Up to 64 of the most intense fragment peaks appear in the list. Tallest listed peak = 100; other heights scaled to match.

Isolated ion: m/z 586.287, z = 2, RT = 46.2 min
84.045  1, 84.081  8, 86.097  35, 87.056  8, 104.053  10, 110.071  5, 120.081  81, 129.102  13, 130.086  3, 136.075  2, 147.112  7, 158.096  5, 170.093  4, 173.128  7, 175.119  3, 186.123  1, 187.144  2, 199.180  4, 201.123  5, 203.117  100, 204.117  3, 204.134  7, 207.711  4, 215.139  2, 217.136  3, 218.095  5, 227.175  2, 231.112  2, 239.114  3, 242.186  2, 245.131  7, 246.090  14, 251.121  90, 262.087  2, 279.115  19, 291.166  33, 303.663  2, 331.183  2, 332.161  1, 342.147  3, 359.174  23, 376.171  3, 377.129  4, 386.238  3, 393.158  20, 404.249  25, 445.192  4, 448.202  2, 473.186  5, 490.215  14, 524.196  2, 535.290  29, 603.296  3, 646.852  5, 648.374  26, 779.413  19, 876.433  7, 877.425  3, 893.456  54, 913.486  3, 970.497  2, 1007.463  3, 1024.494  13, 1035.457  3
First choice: FMNMLMLSGK (0.99)
Modifications: none; Molecular formula: C51H86N12O13S3; Bonds covered: 9 of 9; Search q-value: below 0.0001; Precursor neutral mass: 1170.559 Da; Residues whose order the peaks leave open: none
Peaks accounted for:
147.112: y1
204.134: y2
291.166: y3
404.249: y4
535.290: y5
648.374: y6
779.413: y7
893.456: y8
1024.494: y9
279.115: b2
393.158: b3
524.196: b4
129.102: y1-H2O
130.086: y1-NH3
186.123: y2-H2O
386.238: y4-H2O
876.433: y8-NH3
251.121: a2
173.128: int(LS-CO)
201.123: int(LS)
217.136: int(ML-CO)
218.095: int(MN-CO)
245.131: int(ML)
246.090: int(MN)
332.161: int(MLS)
359.174: int(NML)
376.171: int(MLM)
377.129: int(MNM)
490.215: int(MNML)
84.081: imm K-NH3
86.097: imm L/I
87.056: imm N
104.053: imm M
120.081: imm F

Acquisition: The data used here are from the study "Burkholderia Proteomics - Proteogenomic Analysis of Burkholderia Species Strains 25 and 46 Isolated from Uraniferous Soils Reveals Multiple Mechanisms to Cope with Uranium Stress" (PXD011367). Organism: Burkholderia sp. H5.7(2011). Recorded for this sample: strain: SRS-46; genome: SAMN08567954; material: cells; treatment: uranyl nitrate; dose: 1000 µM uranium; time: 1 day; medium: 4 M medium with 0.04% yeast extract. The digesting enzyme was trypsin. Note that the instrument was Q Exactive.